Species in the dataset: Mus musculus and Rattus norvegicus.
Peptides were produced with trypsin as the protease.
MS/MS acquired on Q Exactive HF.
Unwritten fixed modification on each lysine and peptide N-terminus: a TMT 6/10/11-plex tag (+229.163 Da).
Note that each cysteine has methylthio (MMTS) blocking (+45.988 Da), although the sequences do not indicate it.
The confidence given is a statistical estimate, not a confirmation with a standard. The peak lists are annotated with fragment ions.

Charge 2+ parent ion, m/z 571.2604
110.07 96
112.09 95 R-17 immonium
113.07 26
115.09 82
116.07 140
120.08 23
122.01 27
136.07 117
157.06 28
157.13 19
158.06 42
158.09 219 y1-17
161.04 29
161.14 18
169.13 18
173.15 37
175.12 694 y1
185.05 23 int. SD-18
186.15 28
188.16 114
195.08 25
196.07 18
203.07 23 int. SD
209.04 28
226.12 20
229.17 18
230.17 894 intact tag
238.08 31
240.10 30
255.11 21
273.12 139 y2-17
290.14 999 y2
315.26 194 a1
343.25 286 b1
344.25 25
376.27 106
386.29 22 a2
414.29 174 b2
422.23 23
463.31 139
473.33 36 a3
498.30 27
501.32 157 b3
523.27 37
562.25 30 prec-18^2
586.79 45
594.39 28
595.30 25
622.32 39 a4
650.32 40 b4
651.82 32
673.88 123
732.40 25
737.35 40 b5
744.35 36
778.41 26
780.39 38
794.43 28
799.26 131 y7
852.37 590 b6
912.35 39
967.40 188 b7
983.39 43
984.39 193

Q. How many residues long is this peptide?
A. 8 residues.

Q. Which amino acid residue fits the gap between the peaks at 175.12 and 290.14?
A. It works out to 115.02, which fits aspartate (D) (residue mass 115.03).

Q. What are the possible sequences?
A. LASCSDDR (almost certain, 99%)

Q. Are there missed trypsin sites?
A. There are none.

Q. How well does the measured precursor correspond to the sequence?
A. Referenced to the computed m/z of 571.2626, the error is -3.8 ppm.

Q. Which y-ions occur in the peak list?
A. y1, y2 and y7.

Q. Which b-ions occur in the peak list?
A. b1, b2, b3, b4, b5, b6 and b7.